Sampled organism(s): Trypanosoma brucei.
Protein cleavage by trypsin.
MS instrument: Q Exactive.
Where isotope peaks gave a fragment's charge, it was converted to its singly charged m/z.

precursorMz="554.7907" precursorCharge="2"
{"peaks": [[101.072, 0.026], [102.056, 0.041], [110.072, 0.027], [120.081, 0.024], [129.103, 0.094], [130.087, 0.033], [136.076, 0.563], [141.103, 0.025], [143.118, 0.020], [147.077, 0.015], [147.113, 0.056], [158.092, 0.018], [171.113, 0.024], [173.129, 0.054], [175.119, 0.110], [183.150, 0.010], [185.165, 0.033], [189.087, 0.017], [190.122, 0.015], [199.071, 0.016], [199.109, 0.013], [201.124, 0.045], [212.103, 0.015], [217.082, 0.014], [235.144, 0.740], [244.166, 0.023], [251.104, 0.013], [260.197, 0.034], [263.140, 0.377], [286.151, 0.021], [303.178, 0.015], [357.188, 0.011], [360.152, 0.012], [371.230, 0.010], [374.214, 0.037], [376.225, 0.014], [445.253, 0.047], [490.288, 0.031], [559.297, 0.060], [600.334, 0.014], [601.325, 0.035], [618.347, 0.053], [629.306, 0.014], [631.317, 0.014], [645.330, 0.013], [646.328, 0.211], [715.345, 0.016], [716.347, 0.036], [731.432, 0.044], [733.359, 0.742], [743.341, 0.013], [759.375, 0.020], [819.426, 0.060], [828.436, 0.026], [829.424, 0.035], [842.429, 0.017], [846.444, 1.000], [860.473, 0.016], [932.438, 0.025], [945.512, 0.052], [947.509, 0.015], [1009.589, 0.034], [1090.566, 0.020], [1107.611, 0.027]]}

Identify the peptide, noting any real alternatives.
YVISSNAAQR (99%)

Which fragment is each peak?
175.12 y1; 303.18 y2; 374.21 y3; 445.25 y4; 559.30 y5; 646.33 y6; 733.36 y7; 846.44 y8; 945.51 y9; 263.14 b2; 376.23 b3; 158.09 y1-NH3; 286.15 y2-NH3; 357.19 y3-NH3; 629.31 y6-NH3; 715.35 y7-H2O; 828.44 y8-H2O; 829.42 y8-NH3; 235.14 a2; 173.13 IS-CO internal; 201.12 IS internal; 360.15 SSNA internal; 101.07 imm Q; 136.08 imm Y

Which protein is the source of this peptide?
Expression site-associated gene 5 (ESAG5) protein (Tb427.BES98.3, B3GVJ4), residues 309 to 318 (other genes whose proteins hold it: 4).

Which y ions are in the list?
y1, y2, y3, y4, y5, y6, y7, y8 and y9.

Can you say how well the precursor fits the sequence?
The calculated value is m/z 554.7909, and the resulting error is -0.4 ppm.

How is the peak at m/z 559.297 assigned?
Assignment for m/z 559.297: y5, i.e. the last 5 residues (NAAQR), charge 1+.